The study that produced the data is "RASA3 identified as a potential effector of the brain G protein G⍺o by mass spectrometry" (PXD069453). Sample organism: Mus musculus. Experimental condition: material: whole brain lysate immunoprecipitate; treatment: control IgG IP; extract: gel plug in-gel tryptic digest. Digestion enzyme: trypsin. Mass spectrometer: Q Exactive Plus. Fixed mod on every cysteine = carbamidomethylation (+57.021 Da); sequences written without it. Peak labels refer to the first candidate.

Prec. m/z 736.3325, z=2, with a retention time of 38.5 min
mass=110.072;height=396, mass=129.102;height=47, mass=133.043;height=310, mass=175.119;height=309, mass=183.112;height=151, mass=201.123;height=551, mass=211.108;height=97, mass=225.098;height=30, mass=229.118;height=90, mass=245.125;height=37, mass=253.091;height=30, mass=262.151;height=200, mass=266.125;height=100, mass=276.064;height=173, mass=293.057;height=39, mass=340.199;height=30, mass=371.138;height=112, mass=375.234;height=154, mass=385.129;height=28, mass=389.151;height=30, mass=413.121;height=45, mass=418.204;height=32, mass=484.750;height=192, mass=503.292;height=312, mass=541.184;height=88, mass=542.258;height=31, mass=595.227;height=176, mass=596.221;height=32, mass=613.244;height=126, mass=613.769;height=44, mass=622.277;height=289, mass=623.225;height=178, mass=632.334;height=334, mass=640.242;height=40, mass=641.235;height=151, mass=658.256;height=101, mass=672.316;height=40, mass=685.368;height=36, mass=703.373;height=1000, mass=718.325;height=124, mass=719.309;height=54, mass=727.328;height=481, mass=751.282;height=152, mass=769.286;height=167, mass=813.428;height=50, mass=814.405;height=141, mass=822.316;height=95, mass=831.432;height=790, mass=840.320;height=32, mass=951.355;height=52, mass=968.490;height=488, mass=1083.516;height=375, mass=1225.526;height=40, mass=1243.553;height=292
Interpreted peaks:
110.072,imm. H
133.043,imm. C(cam)
175.119,y1
201.123,a2
211.108,b2-H2O
225.098,int. DH-CO
229.118,b2
245.125,y2-NH3
253.091,int. DH
262.151,y2
266.125,int. HQ
276.064,int. CD
371.138,b3-H2O
375.234,y3
389.151,b3
413.121,int. CDH
484.750,y8^2
503.292,y4
541.184,int. CDHQ
542.258,y9^2
613.769,y10-NH3^2
622.277,y10^2
623.225,b5-H2O
632.334,y5
641.235,b5
685.368,y6-H2O
703.373,y6
727.328,p-H2O^2
751.282,b6-H2O
769.286,b6
813.428,y7-H2O
814.405,y7-NH3
822.316,b7-H2O
831.432,y7
840.320,b7
951.355,b8-H2O
968.490,y8
1083.516,y9
1225.526,y10-H2O
1243.553,y10
Peptide call: EVCDHQAEQLSR
Match probability: 99%
Monoisotopic mass: 1470.6521 Da
Precursor error: -1.2 ppm
Matched intensity: 89%
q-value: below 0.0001
Protein: Cytospin-B (Specc1, Q5SXY1)
Species: Mus musculus
Precursor neutral mass: 1470.650 Da